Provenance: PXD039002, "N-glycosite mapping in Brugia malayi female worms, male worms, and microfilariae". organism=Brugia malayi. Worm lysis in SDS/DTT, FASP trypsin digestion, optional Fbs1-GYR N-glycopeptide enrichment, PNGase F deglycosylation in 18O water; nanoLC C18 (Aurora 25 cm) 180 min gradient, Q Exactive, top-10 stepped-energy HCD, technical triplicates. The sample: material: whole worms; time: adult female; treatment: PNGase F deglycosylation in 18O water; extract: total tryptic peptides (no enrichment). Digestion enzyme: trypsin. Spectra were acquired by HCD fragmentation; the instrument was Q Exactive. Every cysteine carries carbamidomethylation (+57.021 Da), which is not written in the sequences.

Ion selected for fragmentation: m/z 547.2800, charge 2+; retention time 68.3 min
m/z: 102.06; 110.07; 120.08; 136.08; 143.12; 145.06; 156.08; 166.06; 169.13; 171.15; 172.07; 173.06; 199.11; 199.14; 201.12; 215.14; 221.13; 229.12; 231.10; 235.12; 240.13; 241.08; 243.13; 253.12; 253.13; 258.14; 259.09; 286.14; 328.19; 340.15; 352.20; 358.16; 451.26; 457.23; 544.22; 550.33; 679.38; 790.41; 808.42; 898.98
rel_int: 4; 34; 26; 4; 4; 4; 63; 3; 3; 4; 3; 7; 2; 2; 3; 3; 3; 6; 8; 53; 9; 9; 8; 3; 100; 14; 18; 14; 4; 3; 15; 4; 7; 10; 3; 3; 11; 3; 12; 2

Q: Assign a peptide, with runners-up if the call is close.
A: DGIEEVVVPH
Probability correct: 99%
Lower-ranked matches: none

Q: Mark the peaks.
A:
immonium E	102.06
immonium H	110.07
a2	145.06
y1	156.08
internal-VV-CO	171.15
b2	173.06
internal-VV	199.14
internal-EV-CO	201.12
internal-IE-CO	215.14
internal-EV	229.12
internal-EE-CO	231.10
y2-H2O	235.12
internal-EE-H2O	241.08
internal-IE	243.13
y2	253.13
a3	258.14
internal-EE	259.09
b3	286.14
internal-EVV	328.19
internal-EEV-H2O	340.15
y3	352.20
internal-EEV	358.16
y4	451.26
internal-EEVV	457.23
b5	544.22
y5	550.33
y6	679.38
y7-H2O	790.41
y7	808.42

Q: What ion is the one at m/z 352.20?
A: The peak at m/z 352.20 comes from y3, that is, the last 3 residues (VPH), charge 1+.

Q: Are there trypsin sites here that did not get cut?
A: The peptide contains none.